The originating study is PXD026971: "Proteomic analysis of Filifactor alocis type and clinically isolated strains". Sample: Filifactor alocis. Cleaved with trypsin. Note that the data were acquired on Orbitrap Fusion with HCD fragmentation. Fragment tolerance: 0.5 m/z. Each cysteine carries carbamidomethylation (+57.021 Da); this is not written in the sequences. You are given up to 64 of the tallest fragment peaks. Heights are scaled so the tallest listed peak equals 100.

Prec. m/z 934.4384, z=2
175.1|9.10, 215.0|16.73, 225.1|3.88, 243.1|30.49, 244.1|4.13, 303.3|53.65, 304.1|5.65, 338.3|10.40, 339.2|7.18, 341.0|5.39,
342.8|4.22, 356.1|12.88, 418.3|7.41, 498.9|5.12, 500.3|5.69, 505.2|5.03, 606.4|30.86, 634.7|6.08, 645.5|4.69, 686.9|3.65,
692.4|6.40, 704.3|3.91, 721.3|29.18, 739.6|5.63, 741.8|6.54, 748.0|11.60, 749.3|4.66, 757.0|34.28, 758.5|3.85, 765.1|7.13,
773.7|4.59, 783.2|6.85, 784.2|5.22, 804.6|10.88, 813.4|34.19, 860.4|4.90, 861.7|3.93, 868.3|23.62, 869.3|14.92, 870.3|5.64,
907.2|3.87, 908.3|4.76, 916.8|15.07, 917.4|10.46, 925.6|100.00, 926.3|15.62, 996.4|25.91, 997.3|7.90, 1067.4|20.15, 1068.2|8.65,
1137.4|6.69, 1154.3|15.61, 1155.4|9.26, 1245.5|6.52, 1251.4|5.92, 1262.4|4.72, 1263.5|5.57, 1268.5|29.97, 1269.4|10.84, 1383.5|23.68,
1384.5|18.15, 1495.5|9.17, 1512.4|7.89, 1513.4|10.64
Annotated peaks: y1 (175.1) | a2 (215.0) | b2-H2O (225.1) | b2 (243.1) | y2 (303.3) | b3-H2O (338.3) | b3 (356.1) | y3 (418.3) | y4 (505.2) | y5 (606.4) | y11++ (634.7) | y12++ (692.4) | y6-NH3 (704.3) | y6 (721.3) | y13-H2O++ (748.0) | y13++ (757.0) | b7-H2O (783.2) | y14++ (813.4) | y7 (868.3) | y7 iso1 (869.3) | precursor-H2O++ (925.6) | y8 (996.4) | y8 iso1 (997.3) | y9 (1067.4) | y9 iso1 (1068.2) | y10-NH3 (1137.4) | y10 (1154.3) | y10 iso1 (1155.4) | b11-NH3 (1245.5) | b11 (1262.4) | y11 (1268.5) | y11 iso1 (1269.4) | y12 (1383.5) | y12 iso1 (1384.5) | y13-NH3 (1495.5)
Top hit: ELLEDNSAQFDTSDKR (0.99)
Modifications: none
Elemental formula: C77H122N22O32
Precursor mass error: +1.4 ppm
Bond coverage: 14 of 15
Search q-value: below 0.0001
Taxon: Filifactor alocis